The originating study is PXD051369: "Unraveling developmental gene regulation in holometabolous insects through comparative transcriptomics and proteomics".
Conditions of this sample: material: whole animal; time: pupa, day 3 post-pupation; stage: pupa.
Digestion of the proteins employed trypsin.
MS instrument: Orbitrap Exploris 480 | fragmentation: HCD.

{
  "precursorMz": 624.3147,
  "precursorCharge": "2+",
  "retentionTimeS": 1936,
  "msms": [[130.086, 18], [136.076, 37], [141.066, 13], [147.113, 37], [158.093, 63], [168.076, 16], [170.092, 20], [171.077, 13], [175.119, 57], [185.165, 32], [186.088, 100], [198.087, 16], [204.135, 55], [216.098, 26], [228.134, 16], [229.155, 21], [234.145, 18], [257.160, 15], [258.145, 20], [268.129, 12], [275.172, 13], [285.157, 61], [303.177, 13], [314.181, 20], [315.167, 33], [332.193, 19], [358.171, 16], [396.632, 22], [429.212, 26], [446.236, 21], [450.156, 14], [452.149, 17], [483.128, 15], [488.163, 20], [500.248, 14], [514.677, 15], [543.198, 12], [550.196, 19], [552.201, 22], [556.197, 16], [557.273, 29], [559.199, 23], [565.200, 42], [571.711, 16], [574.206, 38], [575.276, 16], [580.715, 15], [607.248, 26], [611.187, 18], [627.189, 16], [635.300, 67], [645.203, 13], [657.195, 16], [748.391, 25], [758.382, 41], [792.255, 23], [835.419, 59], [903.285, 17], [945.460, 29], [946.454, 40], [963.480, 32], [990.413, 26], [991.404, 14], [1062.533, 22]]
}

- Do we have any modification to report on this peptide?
  No, nothing to report.

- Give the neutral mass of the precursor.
  Taking the proton mass 1.00728 off the m/z and then multiplying by 2 gives 1246.615 Da.

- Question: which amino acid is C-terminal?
  It is lysine (K).

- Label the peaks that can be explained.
  y1-NH3 at 130.09 | y1 at 147.11 | a2 at 158.09 | b2-H2O at 168.08 | b2 at 186.09 | a3 at 257.16 | y2-NH3 at 258.15 | b3-NH3 at 268.13 | y2 at 275.17 | b3 at 285.16 | internal VQS at 315.17 | b5 at 500.25 | y6 at 635.30 | y7 at 748.39 | y8 at 835.42 | y9-H2O at 945.46 | y9-NH3 at 946.45 | y9 at 963.48

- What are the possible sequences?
  NAVQSIGSSEQK - secure

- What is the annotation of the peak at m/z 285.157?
  m/z 285.157 = b3; the first 3 residues (NAV), charge 1+.

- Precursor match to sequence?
  The deviation from the calculated m/z of 624.3149 is -0.4 ppm.